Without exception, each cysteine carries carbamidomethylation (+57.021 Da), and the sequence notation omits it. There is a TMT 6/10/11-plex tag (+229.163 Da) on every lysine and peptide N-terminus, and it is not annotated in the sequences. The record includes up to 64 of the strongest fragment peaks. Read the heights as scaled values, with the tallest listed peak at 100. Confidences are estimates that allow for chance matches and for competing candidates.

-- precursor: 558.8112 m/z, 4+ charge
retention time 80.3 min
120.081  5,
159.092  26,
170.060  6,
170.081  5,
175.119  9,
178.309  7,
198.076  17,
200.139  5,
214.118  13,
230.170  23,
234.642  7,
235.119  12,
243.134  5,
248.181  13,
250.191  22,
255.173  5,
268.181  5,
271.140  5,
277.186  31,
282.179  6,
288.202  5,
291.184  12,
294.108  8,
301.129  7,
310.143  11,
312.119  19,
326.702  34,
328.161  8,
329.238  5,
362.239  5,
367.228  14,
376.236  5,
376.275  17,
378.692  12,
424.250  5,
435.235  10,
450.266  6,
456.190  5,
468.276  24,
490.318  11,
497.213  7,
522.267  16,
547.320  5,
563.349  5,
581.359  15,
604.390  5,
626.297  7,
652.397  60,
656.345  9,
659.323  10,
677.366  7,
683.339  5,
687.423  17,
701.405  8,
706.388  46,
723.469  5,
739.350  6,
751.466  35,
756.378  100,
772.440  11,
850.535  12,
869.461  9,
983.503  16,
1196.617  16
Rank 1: HTIAVVWGGVNIPHSPYR (very strong)
PTMs: only the fixed ones
Formula: C101[13C]4H159N28[15N]O25
Theoretical neutral mass: 2231.2166 Da
Mass error: -0.4 ppm
Share of listed intensity explained: 62%
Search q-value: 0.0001
Protein's organism: Mus musculus
Neutral mass: 2231.216 Da
Order not shown by the fragments: G9-V10, P16-Y17
Interpreted peaks: 159.092: Imm-W, 175.119: y1, 214.118: int. VN, 230.170: tag ion, 234.642: b2^2, 235.119: int. PH, 271.140: int. GVN, 282.179: b3-H2O^2, 291.184: b3^2, 301.129: int. WGG, 326.702: b4^2, 328.161: int. GGVN, 367.228: b1, 376.236: b5^2, 378.692: y6^2, 435.235: y3, 450.266: b2-H2O, 468.276: b2, 522.267: y4, 547.320: b8^2, 563.349: b3-H2O, 581.359: b3, 652.397: b4, 659.323: y5, 683.339: y12-NH3^2, 723.469: a5, 739.350: y6-NH3, 751.466: b5, 756.378: y6, 850.535: b6, 869.461: y7, 983.503: y8, 1196.617: y11

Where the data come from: The biological material was derived from Mus musculus. Sample conditions: material: jejunal tissue. Proteins were digested with trypsin. Instrument: Orbitrap Fusion Lumos; fragmentation: HCD.